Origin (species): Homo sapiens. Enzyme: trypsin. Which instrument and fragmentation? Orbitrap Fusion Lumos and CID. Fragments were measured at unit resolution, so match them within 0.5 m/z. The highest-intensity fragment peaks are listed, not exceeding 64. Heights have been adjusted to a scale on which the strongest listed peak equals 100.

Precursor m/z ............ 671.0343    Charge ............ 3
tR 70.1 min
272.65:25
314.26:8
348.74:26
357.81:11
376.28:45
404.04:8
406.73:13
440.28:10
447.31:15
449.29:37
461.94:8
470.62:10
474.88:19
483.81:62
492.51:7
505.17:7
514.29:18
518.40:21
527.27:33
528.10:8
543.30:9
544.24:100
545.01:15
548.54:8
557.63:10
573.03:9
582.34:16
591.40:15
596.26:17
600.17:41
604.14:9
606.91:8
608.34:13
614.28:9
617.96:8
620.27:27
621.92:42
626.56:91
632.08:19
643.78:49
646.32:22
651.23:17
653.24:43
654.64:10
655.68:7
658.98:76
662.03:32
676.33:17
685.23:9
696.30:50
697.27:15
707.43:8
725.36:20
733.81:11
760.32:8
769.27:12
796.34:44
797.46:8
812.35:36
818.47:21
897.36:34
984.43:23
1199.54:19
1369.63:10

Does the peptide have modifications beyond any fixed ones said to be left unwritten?
Yes. Mods: a TMT 6/10/11-plex tag on the N-terminus, phosphorylation on T12 and a TMT 6/10/11-plex tag on K15.

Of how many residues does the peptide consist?
15 residues.

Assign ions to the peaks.
376.28 -> y1, 447.31 -> y2, 544.24 -> y3, 272.65 -> y3++, 725.36 -> y4, 812.35 -> y5, 406.73 -> y5++, 470.62 -> y6++, 514.29 -> y7++, 557.63 -> y8++, 608.34 -> y9++, 596.26 -> b4, 796.34 -> b6, 897.36 -> b7, 449.29 -> b7++, 984.43 -> b8, 492.51 -> b8++, 1199.54 -> b10, 600.17 -> b10++, 643.78 -> b11++, 818.47 -> b14++, 707.43 -> y4-H2O, 314.26 -> y4-H3PO4++, 357.81 -> y5-H3PO4++, 505.17 -> y7-H2O++, 548.54 -> y8-H2O++, 440.28 -> b7-H2O++, 483.81 -> b8-H2O++, 591.40 -> b10-H2O++, 1369.63 -> b12-H3PO4, 685.23 -> b12-H3PO4++, 733.81 -> b13-H3PO4++, 769.27 -> b14-H3PO4++, 527.27 -> b9-H2O++ or y3-NH3, 797.46 -> b6 iso1

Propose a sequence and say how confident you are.
(+229.16)-PGLVTVTSSQST(+79.97)PAK(+229.16)
Posterior probability: 98%
Lower-ranked matches: nothing close

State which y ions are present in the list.
y1, y2, y3, y4, y5, y6, y7, y8 and y9.